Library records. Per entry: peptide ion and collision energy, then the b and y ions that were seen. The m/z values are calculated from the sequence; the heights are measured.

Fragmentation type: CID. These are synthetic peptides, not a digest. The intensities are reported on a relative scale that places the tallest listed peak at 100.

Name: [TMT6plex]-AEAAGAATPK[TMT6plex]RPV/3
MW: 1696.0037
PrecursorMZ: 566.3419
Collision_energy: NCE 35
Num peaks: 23
215.139 2 y2
301.207 5 b1
371.240 2 y3
413.279 7 y5^2+
430.250 9 b2
463.803 2 y6^2+
499.321 4 y7^2+
501.287 8 b3
534.840 10 y8^2+
572.324 3 b4
598.869 7 y10^2+
629.346 13 b5
634.388 25 y11^2+
663.893 8 b10^2+
698.909 17 y12^2+
700.383 16 b6
741.943 2 b11^2+
771.420 100 b7
825.551 9 y5
872.468 5 b8
926.598 3 y6
997.636 2 y7
1125.694 2 y9

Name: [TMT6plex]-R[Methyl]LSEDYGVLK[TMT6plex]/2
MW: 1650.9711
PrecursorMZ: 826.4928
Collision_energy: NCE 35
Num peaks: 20
376.276 26 y1
400.287 6 b1
422.740 1 b5^2+
489.360 22 y2
513.371 3 b2
570.311 1 y8^2+
582.317 2 b8^2+
588.428 3 y3
638.859 2 b9^2+
645.450 8 y4
729.446 15 b4
808.513 100 y5
844.473 95 b5
923.540 13 y6
1007.536 3 b6
1064.557 3 b7
1139.615 3 y8
1163.626 6 b8
1252.699 3 y9
1276.710 5 b9

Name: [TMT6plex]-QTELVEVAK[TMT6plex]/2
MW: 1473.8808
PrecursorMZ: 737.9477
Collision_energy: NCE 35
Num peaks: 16
358.229 42 b1
376.276 52 y1
447.313 63 y2
459.276 18 b2
546.381 76 y3
588.319 84 b3
675.424 100 y4
701.403 83 b4
774.492 65 y5
800.472 81 b5
887.576 72 y6
929.514 98 b6
1016.619 35 y7
1028.583 63 b7
1099.620 40 b8
1117.667 72 y8

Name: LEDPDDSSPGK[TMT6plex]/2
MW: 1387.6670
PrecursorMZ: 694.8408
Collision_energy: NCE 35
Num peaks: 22
243.134 2 b2
358.161 6 b3
376.276 6 y1
410.224 1 y6^2+
433.297 6 y2
467.738 2 y7^2+
516.264 74 y8^2+
530.350 100 y3
570.241 3 b5
573.777 67 y9^2+
617.382 42 y4
638.299 7 y10^2+
685.268 59 b6
704.414 18 y5
772.300 20 b7
819.441 7 y6
859.332 46 b8
934.468 3 y7
956.384 1 b9
1013.406 4 b10
1031.521 13 y8
1146.548 5 y9

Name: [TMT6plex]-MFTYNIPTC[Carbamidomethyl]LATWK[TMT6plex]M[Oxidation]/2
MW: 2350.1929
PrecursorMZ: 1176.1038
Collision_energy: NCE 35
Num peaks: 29
361.211 2 b1
508.279 12 b2
523.311 4 y2
609.327 10 b3
628.322 1 y8^2+
709.390 10 y3
772.390 13 b4
790.412 4 y11^2+
810.438 9 y4
871.944 6 y12^2+
881.475 5 y5
886.433 55 b5
922.468 2 y13^2+
994.559 10 y6
999.517 100 b6
1093.581 19 b14^2+
1154.590 13 y7
1197.618 1 b8
1352.690 62 y9
1357.648 3 b9
1465.774 3 y10
1470.732 5 b10
1541.769 4 b11
1579.817 10 y11
1642.817 6 b12
1742.881 2 y12
1828.896 2 b13
1843.928 3 y13
1990.997 2 y14

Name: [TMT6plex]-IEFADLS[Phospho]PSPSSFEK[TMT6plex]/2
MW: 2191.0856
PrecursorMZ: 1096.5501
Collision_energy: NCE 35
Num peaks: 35
343.254 7 b1
376.276 45 y1
472.297 12 b2
505.318 12 y2
554.298 2 y8^2+
619.365 13 b3
637.797 3 y9^2+
652.387 12 y3
690.402 17 b4
694.339 3 y10^2+
739.419 10 y4
751.852 8 y11^2+
787.371 11 y12^2+
805.429 97 b5
826.451 12 y5
860.905 10 y13^2+
918.513 36 b6
923.504 58 y6
925.427 13 y14^2+
1010.536 20 y7
1085.512 7 b7
1107.588 100 y8
1182.565 5 b8
1269.597 5 b9
1274.587 14 y9
1366.649 5 b10
1387.671 22 y10
1453.681 4 b11
1502.698 5 y11
1540.713 3 b12
1573.735 5 y12
1687.782 3 b13
1720.803 4 y13
1816.824 8 b14
1849.846 3 y14